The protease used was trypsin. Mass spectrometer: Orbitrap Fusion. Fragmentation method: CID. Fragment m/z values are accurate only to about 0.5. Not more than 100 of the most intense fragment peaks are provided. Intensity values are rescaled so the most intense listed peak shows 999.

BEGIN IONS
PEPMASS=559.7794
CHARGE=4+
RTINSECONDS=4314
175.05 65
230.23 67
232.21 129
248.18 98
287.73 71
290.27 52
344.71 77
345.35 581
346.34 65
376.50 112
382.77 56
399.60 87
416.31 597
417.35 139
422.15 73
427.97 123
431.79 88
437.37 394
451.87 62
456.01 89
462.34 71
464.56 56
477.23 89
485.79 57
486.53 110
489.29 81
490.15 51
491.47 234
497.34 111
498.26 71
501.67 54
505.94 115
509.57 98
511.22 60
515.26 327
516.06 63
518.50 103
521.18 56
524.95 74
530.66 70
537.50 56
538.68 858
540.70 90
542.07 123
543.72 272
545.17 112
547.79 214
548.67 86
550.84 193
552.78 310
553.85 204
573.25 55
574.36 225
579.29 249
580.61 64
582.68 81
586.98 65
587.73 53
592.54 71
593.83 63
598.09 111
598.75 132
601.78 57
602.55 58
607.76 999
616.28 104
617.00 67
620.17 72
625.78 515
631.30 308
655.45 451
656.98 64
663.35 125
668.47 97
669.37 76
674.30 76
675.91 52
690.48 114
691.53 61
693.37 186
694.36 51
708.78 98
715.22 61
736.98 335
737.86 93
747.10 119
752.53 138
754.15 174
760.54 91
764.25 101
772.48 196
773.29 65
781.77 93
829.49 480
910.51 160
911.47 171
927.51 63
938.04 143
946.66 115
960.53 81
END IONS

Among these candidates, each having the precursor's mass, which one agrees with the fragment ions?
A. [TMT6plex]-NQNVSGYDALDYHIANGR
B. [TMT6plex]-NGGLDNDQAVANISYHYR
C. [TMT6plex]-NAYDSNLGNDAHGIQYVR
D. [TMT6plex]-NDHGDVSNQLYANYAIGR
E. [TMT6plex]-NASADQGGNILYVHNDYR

D
Ion types: b and y; matched: 13 for A, 6 for B, 14 for C, 21 for D and 9 for E.

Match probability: 0.99
Ion assignments:
mz,ion
416.31,y4
345.35,y3
829.49,b13++
655.45,b10++
736.98,b11++
579.29,y5
772.48,b12++
693.37,y6
417.35,y4 iso1
598.75,b9++
232.21,y2
946.66,b15++
175.05,y1
927.51,y8
694.36,y6 iso1